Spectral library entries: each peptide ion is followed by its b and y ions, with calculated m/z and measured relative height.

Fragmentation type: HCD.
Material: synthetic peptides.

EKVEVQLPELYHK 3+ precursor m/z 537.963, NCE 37
• 147.113 — 10 = y1
• 258.145 — 9 = b2
• 284.172 — 55 = y2
• 293.166 — 1 = b5^2+
• 357.213 — 11 = b3
• 393.711 — 36 = y6^2+
• 447.235 — 24 = y3
• 486.256 — 12 = b4
• 560.319 — 29 = y4
• 585.324 — 14 = b5
• 628.338 — 1 = y10^2+
• 689.362 — 23 = y5
• 713.383 — 19 = b6
• 733.388 — 1 = b12^2+
• 786.414 — 100 = y6
• 826.467 — 3 = b7
• 899.499 — 9 = y7
• 1027.557 — 1 = y8
• 1126.625 — 1 = y9
• 1255.668 — 1 = y10

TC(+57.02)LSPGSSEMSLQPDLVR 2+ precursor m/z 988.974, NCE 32
• 175.119 — 11 = y1
• 262.086 — 70 = b2
• 274.187 — 3 = y2
• 375.170 — 23 = b3
• 387.271 — 18 = y3
• 462.202 — 18 = b4
• 502.298 — 2 = y4
• 599.351 — 65 = y5
• 703.308 — 2 = b7
• 727.410 — 19 = y6
• 758.377 — 52 = y14^2+
• 790.340 — 1 = b8
• 801.893 — 7 = y15^2+
• 840.494 — 12 = y7
• 919.383 — 1 = b9
• 927.526 — 23 = y8
• 1050.423 — 2 = b10
• 1058.566 — 22 = y9
• 1187.609 — 11 = y10
• 1250.539 — 4 = b12
• 1274.641 — 17 = y11
• 1361.673 — 9 = y12
• 1418.694 — 16 = y13
• 1515.747 — 100 = y14
• 1602.779 — 25 = y15
• 1715.863 — 7 = y16

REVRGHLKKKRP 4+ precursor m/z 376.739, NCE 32
• 116.071 — 11 = y1
• 264.684 — 13 = y4^2+
• 272.172 — 14 = y2
• 286.151 — 19 = b2
• 299.675 — 7 = b5^2+
• 326.198 — 13 = b8^3+
• 328.732 — 14 = y5^2+
• 368.204 — 67 = b6^2+
• 385.274 — 9 = y6^2+
• 400.267 — 84 = y3
• 406.935 — 26 = y10^3+
• 424.746 — 25 = b7^2+
• 449.949 — 6 = y11^3+
• 482.314 — 7 = y8^2+
• 488.794 — 33 = b8^2+
• 528.362 — 100 = y4
• 656.457 — 15 = y5

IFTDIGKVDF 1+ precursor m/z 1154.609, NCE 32
• 261.160 — 50 = b2
• 477.234 — 100 = b4
• 508.277 — 37 = y4
• 565.298 — 55 = y5
• 590.318 — 28 = b5
• 647.340 — 18 = b6
• 678.382 — 22 = y6
• 874.503 — 67 = b8
• 894.457 — 25 = y8
• 989.530 — 34 = b9

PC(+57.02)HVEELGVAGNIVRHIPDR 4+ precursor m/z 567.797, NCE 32
• 175.119 — 31 = y1
• 258.091 — 2 = b2
• 312.134 — 13 = b5^2+
• 376.655 — 29 = b6^2+
• 387.199 — 10 = y3
• 395.150 — 10 = b3
• 416.570 — 7 = y11^3+
• 433.197 — 10 = b7^2+
• 446.759 — 3 = y7^2+
• 449.593 — 3 = y12^3+
• 461.708 — 15 = b8^2+
• 468.600 — 2 = y13^3+
• 494.218 — 9 = b4
• 500.283 — 3 = y4
• 503.301 — 4 = y8^2+
• 560.323 — 6 = y9^2+
• 588.833 — 48 = y10^2+
• 590.302 — 6 = b16^3+
• 624.352 — 100 = y11^2+
• 625.346 — 23 = y17^3+
• 637.342 — 6 = y5
• 673.886 — 17 = y12^2+
• 702.397 — 75 = y13^2+
• 752.303 — 23 = b6
• 758.939 — 10 = y14^2+
• 865.387 — 4 = b7
• 922.409 — 17 = b8

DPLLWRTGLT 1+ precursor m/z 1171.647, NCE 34
• 213.087 — 1 = b2
• 233.150 — 1 = y2
• 326.171 — 8 = b3
• 391.219 — 1 = y4
• 439.255 — 6 = b4
• 547.320 — 2 = y5
• 625.334 — 2 = b5
• 733.399 — 1 = y6
• 781.436 — 2 = b6
• 846.483 — 1 = y7
• 882.483 — 1 = b7
• 939.505 — 1 = b8
• 959.567 — 1 = y8
• 1052.589 — 1 = b9
• 1056.620 — 100 = y9

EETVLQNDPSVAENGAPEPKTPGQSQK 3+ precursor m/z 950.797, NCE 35
• 259.092 — 28 = b2
• 275.171 — 6 = y2
• 360.140 — 44 = b3
• 362.203 — 15 = y3
• 459.209 — 12 = b4
• 485.769 — 8 = y9^2+
• 490.262 — 6 = y4
• 547.283 — 5 = y5
• 572.293 — 7 = b5
• 598.817 — 12 = y11^2+
• 634.336 — 6 = y12^2+
• 644.336 — 100 = y6
• 662.846 — 12 = y13^2+
• 745.384 — 33 = y7
• 970.532 — 66 = y9
• 1196.627 — 53 = y11
• 1267.664 — 9 = y12
• 1324.686 — 34 = y13